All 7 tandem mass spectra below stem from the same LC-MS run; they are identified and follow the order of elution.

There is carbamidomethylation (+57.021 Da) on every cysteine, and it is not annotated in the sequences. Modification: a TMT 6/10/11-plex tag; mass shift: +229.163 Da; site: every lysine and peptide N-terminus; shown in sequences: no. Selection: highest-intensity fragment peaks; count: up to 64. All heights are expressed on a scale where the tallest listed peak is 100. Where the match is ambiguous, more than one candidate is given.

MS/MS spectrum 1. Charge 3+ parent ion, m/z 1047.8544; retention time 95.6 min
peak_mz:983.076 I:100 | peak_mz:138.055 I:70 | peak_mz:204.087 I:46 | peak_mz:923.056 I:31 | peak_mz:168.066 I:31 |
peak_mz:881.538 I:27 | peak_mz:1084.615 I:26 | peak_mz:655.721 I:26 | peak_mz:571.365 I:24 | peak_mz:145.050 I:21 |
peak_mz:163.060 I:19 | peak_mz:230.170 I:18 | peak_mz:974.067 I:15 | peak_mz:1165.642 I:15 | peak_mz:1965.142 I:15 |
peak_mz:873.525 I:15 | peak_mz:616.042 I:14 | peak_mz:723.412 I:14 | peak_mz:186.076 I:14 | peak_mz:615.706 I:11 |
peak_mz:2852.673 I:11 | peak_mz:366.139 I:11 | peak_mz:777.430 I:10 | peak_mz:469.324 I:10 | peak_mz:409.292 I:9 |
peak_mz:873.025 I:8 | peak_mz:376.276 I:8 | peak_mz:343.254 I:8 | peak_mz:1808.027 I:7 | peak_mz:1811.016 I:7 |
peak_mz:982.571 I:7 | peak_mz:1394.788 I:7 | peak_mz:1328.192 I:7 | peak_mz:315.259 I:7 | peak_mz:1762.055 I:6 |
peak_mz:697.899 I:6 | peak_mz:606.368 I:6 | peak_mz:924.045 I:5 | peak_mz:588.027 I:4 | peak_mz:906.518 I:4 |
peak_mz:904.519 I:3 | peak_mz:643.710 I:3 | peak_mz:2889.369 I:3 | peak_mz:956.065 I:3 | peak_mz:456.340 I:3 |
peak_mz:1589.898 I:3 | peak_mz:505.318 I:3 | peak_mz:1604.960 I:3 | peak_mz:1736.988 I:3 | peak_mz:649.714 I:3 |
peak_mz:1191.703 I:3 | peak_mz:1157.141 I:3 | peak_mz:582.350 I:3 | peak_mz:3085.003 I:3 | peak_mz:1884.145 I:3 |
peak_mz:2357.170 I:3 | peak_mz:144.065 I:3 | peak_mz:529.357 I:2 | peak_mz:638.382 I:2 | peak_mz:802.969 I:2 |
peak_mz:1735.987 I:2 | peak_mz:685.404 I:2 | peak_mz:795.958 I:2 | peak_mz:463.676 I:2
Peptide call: LIDNN(HexNAc2Hex6)KTEK with an M+1 precursor
Confidence in the match: strong, 90%
Bonds covered: 7 of 8; Neutral mass: 3140.541 Da (M+1 peak)
Peaks accounted for:
138.055: HexNAc fragment
144.065: HexNAc fragment
168.066: HexNAc-2H2O
186.076: HexNAc-H2O
204.087: HexNAc
230.170: cleaved tag
315.259: a1
343.254: b1
366.139: HexHexNAc
376.276: y1
456.340: b2
505.318: y2
571.365: b3
588.027: Y0^3
606.368: y3
655.721: Y1^3
685.404: b4
723.412: Y2^3
777.430: Y3^3
881.538: Y0^2
983.076: Y1^2
1084.615: Y2^2
1165.642: Y3^2
1191.703: y6
1762.055: Y0
1965.142: Y1

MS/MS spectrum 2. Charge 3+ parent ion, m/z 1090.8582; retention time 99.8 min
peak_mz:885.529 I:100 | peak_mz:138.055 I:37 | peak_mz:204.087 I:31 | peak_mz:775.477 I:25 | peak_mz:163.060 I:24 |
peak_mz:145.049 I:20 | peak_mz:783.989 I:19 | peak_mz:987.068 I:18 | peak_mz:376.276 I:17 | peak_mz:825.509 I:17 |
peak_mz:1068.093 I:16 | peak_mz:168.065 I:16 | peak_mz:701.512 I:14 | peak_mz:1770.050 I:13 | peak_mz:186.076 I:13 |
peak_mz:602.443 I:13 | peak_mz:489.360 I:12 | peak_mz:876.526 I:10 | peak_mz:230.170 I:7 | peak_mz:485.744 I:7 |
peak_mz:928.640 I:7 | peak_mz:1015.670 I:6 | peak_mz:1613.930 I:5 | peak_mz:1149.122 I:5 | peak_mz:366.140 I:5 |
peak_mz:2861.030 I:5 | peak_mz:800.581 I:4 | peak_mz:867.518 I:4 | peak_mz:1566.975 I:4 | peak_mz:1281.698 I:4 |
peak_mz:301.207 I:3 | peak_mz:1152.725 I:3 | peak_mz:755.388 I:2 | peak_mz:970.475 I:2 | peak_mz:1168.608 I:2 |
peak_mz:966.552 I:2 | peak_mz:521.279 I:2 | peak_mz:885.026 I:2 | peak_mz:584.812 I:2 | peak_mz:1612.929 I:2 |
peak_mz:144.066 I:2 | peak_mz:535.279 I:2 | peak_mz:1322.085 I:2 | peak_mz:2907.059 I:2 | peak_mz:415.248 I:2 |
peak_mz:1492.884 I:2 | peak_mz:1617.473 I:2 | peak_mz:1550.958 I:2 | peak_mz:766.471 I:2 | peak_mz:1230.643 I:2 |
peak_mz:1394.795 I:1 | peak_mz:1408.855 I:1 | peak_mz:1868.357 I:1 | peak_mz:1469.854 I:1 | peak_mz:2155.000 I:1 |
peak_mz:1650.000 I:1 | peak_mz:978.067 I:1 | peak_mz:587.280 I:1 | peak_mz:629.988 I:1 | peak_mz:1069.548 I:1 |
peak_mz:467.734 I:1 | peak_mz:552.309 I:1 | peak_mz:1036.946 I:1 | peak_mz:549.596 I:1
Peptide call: AN(HexNAc2Hex8)HSGAVVLLK with an M+1 precursor
Confidence in the match: strong, 90%
Bonds covered: 9 of 10; Neutral mass: 3269.553 Da (M+1 peak)
Peaks accounted for:
138.055: HexNAc fragment
144.066: HexNAc fragment
168.065: HexNAc-2H2O
186.076: HexNAc-H2O
204.087: HexNAc
230.170: cleaved tag
301.207: b1
366.140: HexHexNAc
376.276: y1
415.248: b2
489.360: y2
535.279: b3-NH3
552.309: b3
602.443: y3
701.512: y4
783.989: Y0^2
800.581: y5
885.529: Y1^2
928.640: y7
987.068: Y2^2
1015.670: y8
1068.093: Y3^2
1149.122: Y4^2
1152.725: y9
1566.975: Y0
1770.050: Y1

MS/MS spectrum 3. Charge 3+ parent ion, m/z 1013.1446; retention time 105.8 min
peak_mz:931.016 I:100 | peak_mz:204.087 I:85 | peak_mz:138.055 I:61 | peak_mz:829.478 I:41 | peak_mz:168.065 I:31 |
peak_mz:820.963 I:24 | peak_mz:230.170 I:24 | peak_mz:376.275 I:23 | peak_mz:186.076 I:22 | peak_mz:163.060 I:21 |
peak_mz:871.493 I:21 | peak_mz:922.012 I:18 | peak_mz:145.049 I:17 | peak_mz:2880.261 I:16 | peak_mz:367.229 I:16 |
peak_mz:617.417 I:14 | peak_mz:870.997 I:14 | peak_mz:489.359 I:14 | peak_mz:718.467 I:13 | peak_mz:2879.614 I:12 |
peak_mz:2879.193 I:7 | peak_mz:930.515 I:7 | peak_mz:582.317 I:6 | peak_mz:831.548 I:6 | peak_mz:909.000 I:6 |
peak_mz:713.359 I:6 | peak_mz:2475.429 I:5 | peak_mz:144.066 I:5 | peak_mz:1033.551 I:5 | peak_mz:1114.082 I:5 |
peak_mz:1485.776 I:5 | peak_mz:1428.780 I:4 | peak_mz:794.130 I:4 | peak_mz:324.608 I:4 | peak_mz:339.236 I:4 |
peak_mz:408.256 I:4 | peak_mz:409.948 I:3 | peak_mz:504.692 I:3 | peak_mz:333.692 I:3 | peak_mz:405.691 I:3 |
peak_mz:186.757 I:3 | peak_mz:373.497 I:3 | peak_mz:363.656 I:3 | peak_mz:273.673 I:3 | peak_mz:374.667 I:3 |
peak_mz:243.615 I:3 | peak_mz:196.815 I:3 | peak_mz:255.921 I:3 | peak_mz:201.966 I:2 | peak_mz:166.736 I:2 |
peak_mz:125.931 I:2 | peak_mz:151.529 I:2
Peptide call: HTNMN(HexNAc2Hex6)LTQLK with an M+1 precursor
Confidence in the match: strong, 90%
Bonds covered: 8 of 9; Neutral mass: 3036.412 Da (M+1 peak)
Peaks accounted for:
138.055: HexNAc fragment
144.066: HexNAc fragment
168.065: HexNAc-2H2O
186.076: HexNAc-H2O
204.087: HexNAc
230.170: cleaved tag
339.236: a1
367.229: b1
376.275: y1
405.691: b5-NH3^2
489.359: y2
582.317: b3
617.417: y3
713.359: b4
718.467: y4
829.478: Y0^2
831.548: y5
931.016: Y1^2

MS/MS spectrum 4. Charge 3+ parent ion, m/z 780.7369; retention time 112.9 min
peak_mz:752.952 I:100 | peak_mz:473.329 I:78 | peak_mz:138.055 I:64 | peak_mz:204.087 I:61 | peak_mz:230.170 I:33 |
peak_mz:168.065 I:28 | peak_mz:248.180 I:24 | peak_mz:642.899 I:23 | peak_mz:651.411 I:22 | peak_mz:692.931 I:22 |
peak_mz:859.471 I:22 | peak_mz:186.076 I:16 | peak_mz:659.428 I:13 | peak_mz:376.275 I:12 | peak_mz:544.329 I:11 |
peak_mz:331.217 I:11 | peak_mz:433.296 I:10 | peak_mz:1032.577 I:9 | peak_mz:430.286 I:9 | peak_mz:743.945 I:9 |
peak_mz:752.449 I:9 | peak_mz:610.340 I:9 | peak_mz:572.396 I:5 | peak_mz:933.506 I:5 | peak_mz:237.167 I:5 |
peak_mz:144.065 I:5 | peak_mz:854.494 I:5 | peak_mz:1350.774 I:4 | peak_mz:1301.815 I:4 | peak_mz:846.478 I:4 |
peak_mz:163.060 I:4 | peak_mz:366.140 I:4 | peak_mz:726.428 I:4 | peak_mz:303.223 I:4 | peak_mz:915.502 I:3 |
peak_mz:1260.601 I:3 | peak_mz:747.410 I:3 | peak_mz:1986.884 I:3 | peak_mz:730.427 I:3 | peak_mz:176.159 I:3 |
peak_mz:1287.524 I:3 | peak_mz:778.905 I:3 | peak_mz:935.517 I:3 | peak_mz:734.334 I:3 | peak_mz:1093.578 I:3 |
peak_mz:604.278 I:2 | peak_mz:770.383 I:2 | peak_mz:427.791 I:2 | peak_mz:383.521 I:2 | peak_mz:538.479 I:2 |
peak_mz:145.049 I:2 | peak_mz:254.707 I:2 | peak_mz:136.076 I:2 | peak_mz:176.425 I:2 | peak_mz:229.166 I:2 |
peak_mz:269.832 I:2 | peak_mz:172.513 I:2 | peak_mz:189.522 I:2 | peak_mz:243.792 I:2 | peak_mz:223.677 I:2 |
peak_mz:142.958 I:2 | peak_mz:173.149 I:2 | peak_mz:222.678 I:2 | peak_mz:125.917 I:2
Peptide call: TVNVSVPK, glycosylated (about 1038 Da of glycan, composition uncertain)
Confidence in the match: strong, 90%
Neutral mass: 2339.189 Da
Peaks accounted for:
138.055: HexNAc fragment
144.065: HexNAc fragment
168.065: HexNAc-2H2O
186.076: HexNAc-H2O
204.087: HexNAc
230.170: cleaved tag
237.167: y2^2
303.223: a1
331.217: b1
366.140: HexHexNAc
376.275: y1
430.286: b2
473.329: y2
544.329: b3
572.396: y3
651.411: Y0^2
659.428: y4
730.427: b5
752.952: Y1^2
854.494: Y2^2
935.517: Y3^2
1301.815: Y0

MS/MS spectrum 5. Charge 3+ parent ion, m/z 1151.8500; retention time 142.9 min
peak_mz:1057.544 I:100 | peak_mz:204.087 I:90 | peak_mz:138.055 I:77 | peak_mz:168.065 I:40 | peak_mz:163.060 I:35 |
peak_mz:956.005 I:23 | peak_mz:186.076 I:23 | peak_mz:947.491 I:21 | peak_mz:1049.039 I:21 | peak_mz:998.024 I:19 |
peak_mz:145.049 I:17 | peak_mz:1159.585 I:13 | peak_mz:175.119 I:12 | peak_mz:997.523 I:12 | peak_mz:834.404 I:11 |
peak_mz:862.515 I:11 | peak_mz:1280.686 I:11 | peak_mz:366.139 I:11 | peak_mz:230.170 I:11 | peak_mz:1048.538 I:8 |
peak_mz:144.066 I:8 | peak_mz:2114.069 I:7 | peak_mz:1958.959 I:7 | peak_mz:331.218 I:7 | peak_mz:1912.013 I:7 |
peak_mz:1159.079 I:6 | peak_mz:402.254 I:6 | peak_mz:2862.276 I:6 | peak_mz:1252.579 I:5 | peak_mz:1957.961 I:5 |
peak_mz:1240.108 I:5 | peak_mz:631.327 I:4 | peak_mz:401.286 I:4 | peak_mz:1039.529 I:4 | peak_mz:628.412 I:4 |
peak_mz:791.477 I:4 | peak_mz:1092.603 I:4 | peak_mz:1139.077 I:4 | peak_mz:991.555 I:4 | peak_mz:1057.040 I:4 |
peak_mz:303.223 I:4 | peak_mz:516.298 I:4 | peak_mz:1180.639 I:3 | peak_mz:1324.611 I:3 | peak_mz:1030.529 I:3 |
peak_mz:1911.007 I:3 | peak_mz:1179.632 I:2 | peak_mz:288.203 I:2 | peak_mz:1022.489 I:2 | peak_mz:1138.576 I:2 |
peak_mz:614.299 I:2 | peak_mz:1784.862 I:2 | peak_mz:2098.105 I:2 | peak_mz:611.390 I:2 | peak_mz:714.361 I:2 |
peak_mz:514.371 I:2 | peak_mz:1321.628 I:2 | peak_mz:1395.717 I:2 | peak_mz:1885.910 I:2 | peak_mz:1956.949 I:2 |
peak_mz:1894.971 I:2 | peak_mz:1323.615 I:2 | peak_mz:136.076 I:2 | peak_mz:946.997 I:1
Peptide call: TAN(HexNAc2Hex7)DTSTEAYNLLLR with an M+2 precursor
Confidence in the match: strong, 90%
Bonds covered: 14 of 14; Neutral mass: 3452.528 Da (M+2 peak)
Peaks accounted for:
136.076: imm Y
138.055: HexNAc fragment
144.066: HexNAc fragment
168.065: HexNAc-2H2O
175.119: y1
186.076: HexNAc-H2O
204.087: HexNAc
230.170: cleaved tag
288.203: y2
303.223: a1
331.218: b1
366.139: HexHexNAc
401.286: y3
402.254: b2
514.371: y4
516.298: b3
611.390: y5-NH3
614.299: b4-NH3
628.412: y5
631.327: b4
714.361: b5-H2O
791.477: y6
862.515: y7
956.005: Y0^2
991.555: y8
1057.544: Y1^2
1092.603: y9
1159.079: Y2^2
1159.585: Y2^2 isotope
1179.632: y10
1180.639: y10 isotope
1240.108: Y3^2
1280.686: y11
1395.717: y12
1911.007: Y0
1912.013: Y0 isotope
2114.069: Y1

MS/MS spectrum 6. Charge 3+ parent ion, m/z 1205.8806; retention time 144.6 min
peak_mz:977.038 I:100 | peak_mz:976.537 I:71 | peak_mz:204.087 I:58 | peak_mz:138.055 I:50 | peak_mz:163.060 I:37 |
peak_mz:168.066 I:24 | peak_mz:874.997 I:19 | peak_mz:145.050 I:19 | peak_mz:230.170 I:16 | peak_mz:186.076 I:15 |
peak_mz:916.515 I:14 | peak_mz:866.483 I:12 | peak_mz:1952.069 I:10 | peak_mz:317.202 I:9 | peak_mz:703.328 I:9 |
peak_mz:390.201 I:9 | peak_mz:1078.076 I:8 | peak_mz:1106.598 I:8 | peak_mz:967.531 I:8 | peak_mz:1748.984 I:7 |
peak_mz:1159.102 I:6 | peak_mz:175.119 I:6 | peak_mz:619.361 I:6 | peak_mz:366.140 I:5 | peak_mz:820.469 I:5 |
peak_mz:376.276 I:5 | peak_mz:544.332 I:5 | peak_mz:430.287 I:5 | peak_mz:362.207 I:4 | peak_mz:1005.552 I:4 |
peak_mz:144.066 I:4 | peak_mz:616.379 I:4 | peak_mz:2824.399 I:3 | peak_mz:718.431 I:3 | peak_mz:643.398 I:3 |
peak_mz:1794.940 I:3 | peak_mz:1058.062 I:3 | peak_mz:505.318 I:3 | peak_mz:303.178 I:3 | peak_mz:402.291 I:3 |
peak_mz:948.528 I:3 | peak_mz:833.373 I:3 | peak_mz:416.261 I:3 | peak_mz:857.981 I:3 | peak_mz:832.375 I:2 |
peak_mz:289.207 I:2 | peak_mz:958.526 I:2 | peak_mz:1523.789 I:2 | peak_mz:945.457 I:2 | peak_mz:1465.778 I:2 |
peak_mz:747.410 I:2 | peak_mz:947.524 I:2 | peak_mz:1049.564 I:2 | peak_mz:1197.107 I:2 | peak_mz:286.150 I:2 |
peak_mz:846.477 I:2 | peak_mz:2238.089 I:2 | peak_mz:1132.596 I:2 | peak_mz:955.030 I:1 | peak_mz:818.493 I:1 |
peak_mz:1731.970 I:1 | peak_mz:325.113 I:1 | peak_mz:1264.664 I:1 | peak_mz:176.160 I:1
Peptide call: SINVTGQGFSLIQR plus an N-glycan near 1865 Da; its composition is open, taking the precursor as the M+2 isotope peak
Confidence in the match: strong, 90%
Neutral mass: 3614.620 Da
Peaks accounted for:
138.055: HexNAc fragment
144.066: HexNAc fragment
168.066: HexNAc-2H2O
175.119: y1
186.076: HexNAc-H2O
204.087: HexNAc
230.170: cleaved tag
286.150: y2-NH3
289.207: a1
303.178: y2
317.202: b1
366.140: HexHexNAc
402.291: a2
416.261: y3
430.287: b2
544.332: b3
616.379: y5
643.398: b4
820.469: y7
874.997: Y0^2
948.528: y8
976.537: Y1^2
977.038: Y1^2 isotope
1005.552: y9
1078.076: Y2^2
1106.598: y10
1159.102: Y3^2
1748.984: Y0
1952.069: Y1

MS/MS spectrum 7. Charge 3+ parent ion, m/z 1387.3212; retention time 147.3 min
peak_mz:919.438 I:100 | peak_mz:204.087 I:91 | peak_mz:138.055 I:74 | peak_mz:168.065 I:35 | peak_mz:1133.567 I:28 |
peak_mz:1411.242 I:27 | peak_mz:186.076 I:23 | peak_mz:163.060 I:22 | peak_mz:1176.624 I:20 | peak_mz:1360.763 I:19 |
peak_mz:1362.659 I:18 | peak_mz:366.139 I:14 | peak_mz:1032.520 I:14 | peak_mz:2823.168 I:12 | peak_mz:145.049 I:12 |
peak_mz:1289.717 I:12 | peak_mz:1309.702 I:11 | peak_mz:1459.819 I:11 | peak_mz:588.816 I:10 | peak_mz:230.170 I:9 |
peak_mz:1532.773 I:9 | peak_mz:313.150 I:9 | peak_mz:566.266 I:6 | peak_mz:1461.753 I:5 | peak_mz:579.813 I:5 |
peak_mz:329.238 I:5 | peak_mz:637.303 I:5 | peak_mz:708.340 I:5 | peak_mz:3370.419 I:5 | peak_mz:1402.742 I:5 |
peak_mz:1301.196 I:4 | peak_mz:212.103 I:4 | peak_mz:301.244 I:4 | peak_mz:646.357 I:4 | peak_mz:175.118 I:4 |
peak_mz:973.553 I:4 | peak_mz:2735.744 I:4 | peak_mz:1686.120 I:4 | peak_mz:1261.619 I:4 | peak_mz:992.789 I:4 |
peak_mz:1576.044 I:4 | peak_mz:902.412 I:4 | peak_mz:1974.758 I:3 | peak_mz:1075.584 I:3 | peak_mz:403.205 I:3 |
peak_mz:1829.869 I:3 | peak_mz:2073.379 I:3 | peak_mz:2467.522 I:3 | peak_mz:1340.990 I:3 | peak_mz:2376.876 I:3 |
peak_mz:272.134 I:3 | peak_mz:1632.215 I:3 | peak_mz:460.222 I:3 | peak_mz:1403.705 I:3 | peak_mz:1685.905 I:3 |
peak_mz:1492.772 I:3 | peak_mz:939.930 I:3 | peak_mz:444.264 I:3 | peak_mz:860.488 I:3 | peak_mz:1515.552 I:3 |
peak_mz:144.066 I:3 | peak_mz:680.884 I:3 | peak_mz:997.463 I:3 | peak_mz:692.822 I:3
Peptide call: VN(HexNAc2Hex7)LTTNTIAVTQTLPNAAYNNR with an M+1 precursor
Confidence in the match: strong, 90%
Bonds covered: 13 of 21; Neutral mass: 4158.942 Da (M+1 peak)
Peaks accounted for:
138.055: HexNAc fragment
144.066: HexNAc fragment
168.065: HexNAc-2H2O
175.118: y1
186.076: HexNAc-H2O
204.087: HexNAc
212.103: int. PN
230.170: cleaved tag
272.134: y2-NH3
301.244: a1
329.238: b1
366.139: HexHexNAc
403.205: y3
460.222: y8^2
566.266: y4
637.303: y5
708.340: y6
902.412: y8-NH3
919.438: y8
973.553: b7
1032.520: y9
1133.567: y10
1261.619: y11
1309.702: Y0^2
1411.242: Y1^2
1461.753: y13
1532.773: y14

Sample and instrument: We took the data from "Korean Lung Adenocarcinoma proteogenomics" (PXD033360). The sample was prepared from Homo sapiens. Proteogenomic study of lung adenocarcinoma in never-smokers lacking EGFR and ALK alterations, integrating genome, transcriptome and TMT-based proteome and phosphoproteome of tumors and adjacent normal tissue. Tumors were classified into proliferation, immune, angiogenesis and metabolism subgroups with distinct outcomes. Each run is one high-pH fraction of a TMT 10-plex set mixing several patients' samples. Protein cleavage by trypsin. The mass spectrometer used was Q Exactive, with HCD as the fragmentation method.